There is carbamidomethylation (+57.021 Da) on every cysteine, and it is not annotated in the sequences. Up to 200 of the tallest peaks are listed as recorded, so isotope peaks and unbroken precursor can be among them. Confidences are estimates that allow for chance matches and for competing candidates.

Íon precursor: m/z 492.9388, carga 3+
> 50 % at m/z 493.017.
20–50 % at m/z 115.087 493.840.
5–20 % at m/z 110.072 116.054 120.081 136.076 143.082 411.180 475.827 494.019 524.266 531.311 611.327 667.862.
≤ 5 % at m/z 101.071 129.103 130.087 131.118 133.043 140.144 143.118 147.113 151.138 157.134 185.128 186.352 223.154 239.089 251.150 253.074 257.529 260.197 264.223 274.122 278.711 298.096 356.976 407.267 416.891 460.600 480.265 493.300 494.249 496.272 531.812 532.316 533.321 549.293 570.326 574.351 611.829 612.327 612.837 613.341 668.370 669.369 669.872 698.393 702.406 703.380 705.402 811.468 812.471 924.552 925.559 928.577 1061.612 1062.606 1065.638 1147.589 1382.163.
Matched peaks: 147.113 -> y1 +K; 260.197 -> y2 +L; 407.267 -> y3 +F; 570.326 -> y4 +Y; 698.393 -> y5 +Q; 811.468 -> y6 +L; 924.552 -> y7 +L; 1061.612 -> y8 +H; 531.311 -> y8^2+; 611.327 -> y9^2+ +C; 667.862 -> y10^2+ +L; 703.380 -> y11^2+ +A; 143.082 -> b2 +AA; 129.103 -> y1-H2O; 130.087 -> y1-NH3; 115.087 -> a2; 157.134 -> int AL-CO; 185.128 -> int AL; 223.154 -> int HL-CO; 251.150 -> int HL; 274.122 -> int LC; 298.096 -> int CH; 411.180 -> int LCH; 524.266 -> int LCHL; 101.071 -> immonium Q; 110.072 -> immonium H; 120.081 -> immonium F; 133.043 -> immonium C(cam); 136.076 -> immonium Y; 531.812 -> y8^2+ iso1; 532.316 -> y8^2+ iso2; 611.829 -> y9^2+ iso1; 612.327 -> y9^2+ iso2; 812.471 -> y6 iso1; 925.559 -> y7 iso1; 1062.606 -> y8 iso1
Potential peptides:
- AALCHLLQYFLK	0.99
Elemental formula: C70H109N17O16S; Calculated mass: 1475.7959 Da; Matched intensity: 42%; Protein match: Serine/threonine-protein kinase ATR (ATR, Q13535); Residues: 344-355; Residues whose order the peaks leave open: none

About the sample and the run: The biological material was derived from Homo sapiens. The sample: strain: Jurkat; extract: K-GG peptide immunoprecipitation; method: SILAC triple labelling (light/medium/heavy), basic reversed-phase fractionation; fraction: basic reversed-phase fraction 8. The digesting enzyme was trypsin. Tandem mass spectra were obtained by HCD.